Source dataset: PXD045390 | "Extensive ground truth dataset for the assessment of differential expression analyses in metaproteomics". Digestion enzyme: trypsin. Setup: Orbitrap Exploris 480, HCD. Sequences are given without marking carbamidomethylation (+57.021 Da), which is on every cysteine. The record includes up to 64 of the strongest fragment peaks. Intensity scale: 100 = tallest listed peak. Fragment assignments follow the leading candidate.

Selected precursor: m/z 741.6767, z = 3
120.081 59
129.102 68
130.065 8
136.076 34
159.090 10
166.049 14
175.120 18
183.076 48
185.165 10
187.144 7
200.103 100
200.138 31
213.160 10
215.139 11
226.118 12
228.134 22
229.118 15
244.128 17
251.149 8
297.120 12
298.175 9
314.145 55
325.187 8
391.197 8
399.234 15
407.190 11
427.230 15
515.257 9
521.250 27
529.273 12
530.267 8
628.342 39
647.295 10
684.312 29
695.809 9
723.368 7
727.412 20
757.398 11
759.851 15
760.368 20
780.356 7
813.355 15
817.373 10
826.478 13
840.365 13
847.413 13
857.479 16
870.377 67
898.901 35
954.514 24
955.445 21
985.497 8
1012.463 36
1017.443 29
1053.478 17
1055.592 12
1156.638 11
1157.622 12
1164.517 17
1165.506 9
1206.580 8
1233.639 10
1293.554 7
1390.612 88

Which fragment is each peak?
y1 +R: 175.120
y4 +SQM: 521.250
y5 +Y: 684.312
y6 +E: 813.355
y7 +G: 870.377
y8 +F: 1017.443
y9 +F: 1164.517
y10 +E: 1293.554
y11 +P: 1390.612
y11^2+: 695.809
y12^2+ +K: 759.851
y13^2+ +D: 817.373
y14^2+ +Y: 898.901
y15^2+ +I: 955.445
y16^2+ +N: 1012.463
b2 +AQ: 200.103
b3 +N: 314.145
b4 +I: 427.230
b10: 1206.580
b2-NH3: 183.076
b3-NH3: 297.120
a4: 399.234
int(NI-CO): 200.138
int(NI): 228.134
int(DK): 244.128
int(NIY): 391.197
int(YDK): 407.190
imm F: 120.081
imm Y: 136.076

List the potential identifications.
AQNIYDKPEFFGEYSQMR (0.99)

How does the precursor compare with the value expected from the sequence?
The theoretical value, m/z 741.6774, yields a relative error of -0.9 ppm.

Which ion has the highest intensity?
mz=200.103; ion=b2; description=the first 2 residues (AQ), charge 1+

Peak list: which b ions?
b2, b3, b4 and b10.